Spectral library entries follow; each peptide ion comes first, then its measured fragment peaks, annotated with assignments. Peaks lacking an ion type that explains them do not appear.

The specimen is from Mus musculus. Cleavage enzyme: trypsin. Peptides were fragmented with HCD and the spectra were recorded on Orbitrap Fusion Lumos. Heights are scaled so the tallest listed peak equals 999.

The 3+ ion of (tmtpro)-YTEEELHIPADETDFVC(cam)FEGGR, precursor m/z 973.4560
956.46 999 [b5]
110.07 963 [imm. H]
1069.54 960 [b6]
1599.68 595 [y14]
603.80 378 [b7^2]
827.41 264 [b4]
971.44 256 [y8]
305.21 249 [tag ion]
967.45 228 [precursor-18^3]
698.37 187 [b3]
136.08 176 [imm. Y]
928.46 148 [a5]
1041.54 141 [a6]
1316.56 135 [y11]
289.16 122 [y3]
725.30 117 [y6]
1187.51 101 [y10]
468.28 87 [b1]
175.12 87 [y1]
251.15 77 [int. LH]
102.05 51 [imm. E]
How sure: confident